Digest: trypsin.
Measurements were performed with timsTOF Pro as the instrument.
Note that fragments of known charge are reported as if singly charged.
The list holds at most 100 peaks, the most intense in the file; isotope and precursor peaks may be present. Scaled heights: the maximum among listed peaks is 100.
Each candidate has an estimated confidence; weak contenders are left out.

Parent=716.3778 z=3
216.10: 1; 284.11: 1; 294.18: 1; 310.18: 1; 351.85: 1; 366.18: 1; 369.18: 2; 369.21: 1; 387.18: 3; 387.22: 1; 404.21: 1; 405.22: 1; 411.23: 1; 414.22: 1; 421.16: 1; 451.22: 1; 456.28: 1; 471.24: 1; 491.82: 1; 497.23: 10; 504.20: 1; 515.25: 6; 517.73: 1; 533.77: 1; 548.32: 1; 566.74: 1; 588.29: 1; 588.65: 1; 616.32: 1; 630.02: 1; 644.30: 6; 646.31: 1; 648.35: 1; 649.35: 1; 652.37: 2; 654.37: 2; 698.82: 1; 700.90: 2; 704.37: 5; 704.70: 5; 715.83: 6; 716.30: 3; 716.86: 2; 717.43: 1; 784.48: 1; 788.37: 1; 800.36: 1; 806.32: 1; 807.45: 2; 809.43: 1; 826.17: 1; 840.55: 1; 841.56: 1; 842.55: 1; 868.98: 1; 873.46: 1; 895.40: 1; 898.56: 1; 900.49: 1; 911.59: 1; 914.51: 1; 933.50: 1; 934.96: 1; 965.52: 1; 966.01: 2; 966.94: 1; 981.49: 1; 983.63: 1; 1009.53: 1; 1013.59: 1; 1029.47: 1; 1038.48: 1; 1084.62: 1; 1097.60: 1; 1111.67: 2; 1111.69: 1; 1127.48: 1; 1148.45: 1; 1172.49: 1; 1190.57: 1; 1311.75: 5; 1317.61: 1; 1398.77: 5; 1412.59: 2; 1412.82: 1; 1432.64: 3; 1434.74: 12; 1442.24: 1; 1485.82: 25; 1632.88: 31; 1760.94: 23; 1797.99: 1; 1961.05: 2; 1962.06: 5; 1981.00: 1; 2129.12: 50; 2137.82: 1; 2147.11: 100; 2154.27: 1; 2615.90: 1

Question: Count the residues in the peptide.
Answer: 19 residues.

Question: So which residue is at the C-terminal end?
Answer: K, lysine.

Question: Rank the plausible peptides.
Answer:
1. EGK[+72.0211]QFSSAEEAALKEPIIK [very likely]

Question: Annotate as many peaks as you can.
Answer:
* 369.18 = b3-H2O
* 387.18 = b3
* 491.82 = y9^2
* 497.23 = b4-H2O
* 515.25 = b4
* 644.30 = b5-H2O
* 840.55 = y7
* 911.59 = y8
* 1009.53 = y18^2
* 1111.67 = y10
* 1311.75 = y12
* 1398.77 = y13
* 1485.82 = y14
* 1632.88 = y15
* 1760.94 = y16
* 1961.05 = y17
* 1962.06 = y17+i
* 2147.11 = precursor

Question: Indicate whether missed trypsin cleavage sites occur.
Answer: 1, on the C-terminal side of K14.

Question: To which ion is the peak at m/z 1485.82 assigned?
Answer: The m/z 1485.82 peak is y14, meaning the last 14 residues (SSAEEAALKEPIIK), charge 1+.